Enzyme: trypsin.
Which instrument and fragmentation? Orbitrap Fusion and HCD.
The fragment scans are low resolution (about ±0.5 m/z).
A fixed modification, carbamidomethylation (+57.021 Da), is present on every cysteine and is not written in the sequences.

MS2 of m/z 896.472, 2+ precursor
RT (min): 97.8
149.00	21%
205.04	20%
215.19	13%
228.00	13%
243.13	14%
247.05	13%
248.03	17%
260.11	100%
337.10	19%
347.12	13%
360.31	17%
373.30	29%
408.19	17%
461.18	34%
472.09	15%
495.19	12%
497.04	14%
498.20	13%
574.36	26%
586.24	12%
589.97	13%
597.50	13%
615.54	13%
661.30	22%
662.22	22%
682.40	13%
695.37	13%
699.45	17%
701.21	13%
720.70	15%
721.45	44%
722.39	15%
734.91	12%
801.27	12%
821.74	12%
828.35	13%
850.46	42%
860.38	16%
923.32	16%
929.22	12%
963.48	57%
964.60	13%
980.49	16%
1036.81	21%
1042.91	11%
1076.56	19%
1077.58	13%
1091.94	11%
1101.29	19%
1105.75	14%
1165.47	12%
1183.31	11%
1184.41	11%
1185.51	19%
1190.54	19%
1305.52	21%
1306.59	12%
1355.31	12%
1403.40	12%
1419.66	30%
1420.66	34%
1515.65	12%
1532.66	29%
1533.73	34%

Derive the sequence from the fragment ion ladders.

Precursor record: m/z 896.472 | charge 2+ | neutral mass 1790.929 Da.

y series, read from the C-terminus, starting from water plus a proton (19.018):
y2 248.03: +229.01 = possibly D + N, or K/Q + T (order not shown)
y3 347.12: +99.09 = V
y4 461.18: +114.06 = N
y5 574.36: +113.18 = L/I
y6 721.45: +147.09 = F
y7 850.46: +129.01 = E
y8 963.48: +113.02 = L/I
y9 1076.56: +113.08 = L/I
y10 1190.54: +113.98 = N
y11 1305.52: +114.98 = D
y12 1419.66: +114.14 = N
y13 1532.66: +113.00 = L/I
Taking the last y ion from MH+ leaves 259.28 = possibly C(+57.02) + V, or K/Q + M (order not shown)

b series read N-terminus first; origin at a proton (1.007):
b2 260.11: +259.10 = possibly C(+57.02) + V, or K/Q + M (order not shown)
b3 373.30: +113.19 = L/I

Together the steps give <gap 259.10>LNDNLLEFLNV<gap 229.01>, with each open stretch written as its mass. L = Leu or Ile.

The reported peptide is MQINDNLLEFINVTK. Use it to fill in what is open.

259.10: MQ, 259.099 by calculation
229.01: TK, 229.143 by calculation
Whole peptide: calculated 1790.924 Da, measured 1790.929.

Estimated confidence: 99%
Assigned peaks:
b2: 260.11
y8: 963.48
y6: 721.45
y7: 850.46
y4: 461.18
y13 13C: 1533.73
y12: 1419.66
b3: 373.30
y13: 1532.66
y5: 574.36
y11: 1305.52
y9: 1076.56
y10: 1190.54
y2: 248.03
y6 13C: 722.39
b2-NH3: 243.13
y9 13C: 1077.58
y8 13C: 964.60
y3: 347.12
y13-NH3: 1515.65
y11 13C: 1306.59